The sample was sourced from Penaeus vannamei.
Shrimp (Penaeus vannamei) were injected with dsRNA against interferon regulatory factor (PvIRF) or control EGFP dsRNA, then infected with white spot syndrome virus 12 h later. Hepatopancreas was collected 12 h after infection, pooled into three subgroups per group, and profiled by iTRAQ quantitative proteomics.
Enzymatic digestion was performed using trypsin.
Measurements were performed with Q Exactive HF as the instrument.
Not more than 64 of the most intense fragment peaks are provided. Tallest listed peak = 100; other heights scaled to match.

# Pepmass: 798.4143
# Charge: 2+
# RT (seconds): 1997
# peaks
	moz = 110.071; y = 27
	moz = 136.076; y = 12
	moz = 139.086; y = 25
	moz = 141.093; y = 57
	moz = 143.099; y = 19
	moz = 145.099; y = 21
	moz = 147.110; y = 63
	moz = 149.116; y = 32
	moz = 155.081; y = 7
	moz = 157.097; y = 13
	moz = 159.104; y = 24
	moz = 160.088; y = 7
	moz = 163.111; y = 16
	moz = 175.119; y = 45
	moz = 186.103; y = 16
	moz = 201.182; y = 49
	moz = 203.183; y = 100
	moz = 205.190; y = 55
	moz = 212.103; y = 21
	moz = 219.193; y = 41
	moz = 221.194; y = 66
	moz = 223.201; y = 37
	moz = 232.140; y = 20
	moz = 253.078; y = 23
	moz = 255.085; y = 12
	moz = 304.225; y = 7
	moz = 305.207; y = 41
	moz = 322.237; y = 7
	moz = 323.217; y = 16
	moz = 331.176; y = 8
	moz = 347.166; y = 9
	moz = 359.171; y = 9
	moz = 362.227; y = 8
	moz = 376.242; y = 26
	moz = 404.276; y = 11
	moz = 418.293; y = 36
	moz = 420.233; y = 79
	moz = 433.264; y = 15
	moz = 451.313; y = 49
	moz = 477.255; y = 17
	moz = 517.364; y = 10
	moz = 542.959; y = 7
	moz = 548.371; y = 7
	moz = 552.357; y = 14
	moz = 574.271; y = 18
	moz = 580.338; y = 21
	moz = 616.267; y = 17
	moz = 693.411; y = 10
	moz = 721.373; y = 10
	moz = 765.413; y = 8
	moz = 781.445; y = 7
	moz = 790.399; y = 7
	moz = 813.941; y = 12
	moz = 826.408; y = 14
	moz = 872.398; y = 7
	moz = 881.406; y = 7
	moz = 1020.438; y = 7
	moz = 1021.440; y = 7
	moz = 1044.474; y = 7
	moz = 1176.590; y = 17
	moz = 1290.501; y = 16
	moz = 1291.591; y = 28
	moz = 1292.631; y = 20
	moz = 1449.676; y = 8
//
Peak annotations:
m/z 451.313: y1 +K[iTRAQ8plex]
m/z 552.357: y2 +T
m/z 1176.590: y7
m/z 420.233: b1 +[iTRAQ8plex]-D
m/z 477.255: b2 +G
m/z 721.373: b4 +PF
m/z 881.406: b5 +C[Carbamidomethyl]
m/z 1044.474: b6 +Y
m/z 136.076: Imm-Y
m/z 305.207: tag ion
Sequence: [iTRAQ8plex]-DGPFC[Carbamidomethyl]YTK[iTRAQ8plex] - 90%
PTMs: an iTRAQ 8-plex tag on the N-terminus, carbamidomethylation on C5 and an iTRAQ 8-plex tag on K8
Elemental formula: C58[13C]14H110N16[15N]2O20S
Calculated monoisotopic mass: 1594.8275 Da
Matched intensity: 18%
Bonds covered: 6 of 7
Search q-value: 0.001